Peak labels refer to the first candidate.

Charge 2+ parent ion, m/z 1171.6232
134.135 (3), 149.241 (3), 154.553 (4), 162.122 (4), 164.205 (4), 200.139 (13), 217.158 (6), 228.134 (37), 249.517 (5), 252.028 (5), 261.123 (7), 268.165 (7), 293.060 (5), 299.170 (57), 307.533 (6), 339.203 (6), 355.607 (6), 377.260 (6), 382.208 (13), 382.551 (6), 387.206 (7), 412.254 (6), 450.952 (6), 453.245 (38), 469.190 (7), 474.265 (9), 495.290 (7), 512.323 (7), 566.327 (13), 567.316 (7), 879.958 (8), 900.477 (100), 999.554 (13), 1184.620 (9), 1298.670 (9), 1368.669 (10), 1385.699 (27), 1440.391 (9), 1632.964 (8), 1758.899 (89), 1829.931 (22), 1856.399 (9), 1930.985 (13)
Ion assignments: {"y4": 474.27, "y8": 900.48, "y9": 999.55, "y11": 1184.62, "y12": 1298.67, "y13": 1385.70, "y16": 1758.90, "y16²⁺": 879.96, "y17": 1829.93, "y18": 1930.99, "b2": 228.13, "b3": 299.17, "b4": 412.25, "y13-NH3": 1368.67, "b5-H2O": 495.29, "b6-H2O": 566.33, "b6-NH3": 567.32, "a2": 200.14, "internal-PY": 261.12, "internal-GQVP": 382.21}
Hits:
* NIALTAPYISNGQVPTLDEAVR | firm, 99%
Elemental formula: C103H168N28O34
Intensity explained: 74%
Bond coverage: 11 of 21
Protein: Cytochrome-c peroxidase (THSYN_17515, A0A2K8UAI7)
Residues: 277-298
Organism: Candidatus Thiodictyon
Measured neutral mass: 2341.232 Da
Residues whose order the peaks leave open: N1-I2, P7-I9, G12-Q13, P15-D18, E19-R22

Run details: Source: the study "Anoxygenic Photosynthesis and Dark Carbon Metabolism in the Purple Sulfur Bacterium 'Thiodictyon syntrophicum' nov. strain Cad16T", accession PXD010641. The origin of the sample is Candidatus Thiodictyon syntrophicum str. Cad16. The sample: strain: Cad16T; genome: GCA_002813775.1; material: cells from in situ dialysis bag culture; medium: autotrophic Pfennig's medium II; setting: Lake Cadagno chemocline, in situ. Digest: trypsin. The peptide ions were fragmented by HCD; the mass spectrometer was Q Exactive.